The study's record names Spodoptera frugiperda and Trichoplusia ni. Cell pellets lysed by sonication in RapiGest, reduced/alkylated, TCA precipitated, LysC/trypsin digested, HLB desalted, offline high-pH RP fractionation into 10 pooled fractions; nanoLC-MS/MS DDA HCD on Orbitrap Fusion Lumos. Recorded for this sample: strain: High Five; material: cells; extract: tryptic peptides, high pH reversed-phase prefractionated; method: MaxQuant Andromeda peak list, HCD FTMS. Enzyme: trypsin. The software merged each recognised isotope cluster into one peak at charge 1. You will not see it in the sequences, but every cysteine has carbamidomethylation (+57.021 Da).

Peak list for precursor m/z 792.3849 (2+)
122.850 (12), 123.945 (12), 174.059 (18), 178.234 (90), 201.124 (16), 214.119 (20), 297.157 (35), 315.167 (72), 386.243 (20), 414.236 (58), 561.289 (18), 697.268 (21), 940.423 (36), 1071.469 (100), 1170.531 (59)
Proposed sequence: VTNVVMN(+0.98)YTEVEGK 0.85 / something unlisted 0.15
Mods: deamidation on N7 | Chemical formula: C68H110N16O25S | Precursor error: +0.2 ppm | Share of listed intensity explained: 74% | Bond coverage: 6 of 13 | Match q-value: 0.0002 | Stretches of unproven order: V1-T2, N7-T9, E10-K14
Labelled peaks: 561.289 -> y5, 940.423 -> y8, 1071.469 -> y9, 1170.531 -> y10, 201.124 -> b2, 315.167 -> b3, 414.236 -> b4, 297.157 -> b3-H2O, 386.243 -> a4, 214.119 -> int NV